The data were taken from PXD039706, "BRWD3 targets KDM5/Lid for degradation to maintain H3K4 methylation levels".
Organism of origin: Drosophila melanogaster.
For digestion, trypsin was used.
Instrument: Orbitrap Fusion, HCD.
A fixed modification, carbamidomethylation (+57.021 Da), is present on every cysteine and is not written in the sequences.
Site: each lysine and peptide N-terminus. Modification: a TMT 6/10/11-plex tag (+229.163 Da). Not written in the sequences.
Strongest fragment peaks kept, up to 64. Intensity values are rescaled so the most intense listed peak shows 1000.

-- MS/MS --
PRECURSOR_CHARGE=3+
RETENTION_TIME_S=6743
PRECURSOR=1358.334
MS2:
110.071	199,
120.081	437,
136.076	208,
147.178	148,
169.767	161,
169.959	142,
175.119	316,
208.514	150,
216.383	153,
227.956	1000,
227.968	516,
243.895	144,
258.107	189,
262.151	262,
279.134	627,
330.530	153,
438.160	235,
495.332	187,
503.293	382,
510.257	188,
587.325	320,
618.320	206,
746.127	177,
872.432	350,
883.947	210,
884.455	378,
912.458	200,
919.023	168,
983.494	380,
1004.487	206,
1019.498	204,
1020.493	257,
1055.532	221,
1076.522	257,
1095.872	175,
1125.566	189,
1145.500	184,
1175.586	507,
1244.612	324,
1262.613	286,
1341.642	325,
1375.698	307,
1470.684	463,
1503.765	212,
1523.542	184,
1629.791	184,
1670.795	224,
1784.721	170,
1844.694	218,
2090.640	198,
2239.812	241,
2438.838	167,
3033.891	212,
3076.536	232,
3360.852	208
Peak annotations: 120.081 = Imm-F, 175.119 = y1+, 258.107 = int. QE, 262.151 = y2+, 503.293 = y4+, 587.325 = b3+, 618.320 = y5+, 872.432 = b6+, 912.458 = y7+, 983.494 = y8+, 1019.498 = b7+, 1020.493 = b7+ iso1, 1076.522 = b8+, 1125.566 = y10+, 1175.586 = b9+, 1244.612 = b10-H2O+, 1262.613 = b10+, 1341.642 = y12+, 1375.698 = b11+, 1470.684 = y13+, 1503.765 = b12+, 1670.795 = y15+
Putative peptide: IEDGNNFGVSIQEDTLAEIQTVESEAAAFFDQISR
P(correct): 99%
Also possible: n/a
Modifications: only the fixed ones
Elemental formula: C174[13C]4H275N44[15N]O64
Matched intensity: 45%
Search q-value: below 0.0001
From protein: LD45860p (REG, Q9V3P3)
Measured neutral mass: 4071.980 Da
Stretches of unproven order: I1-D3, G4-N6, E13-Q20, T21-V22, S24-E25, Q32-I33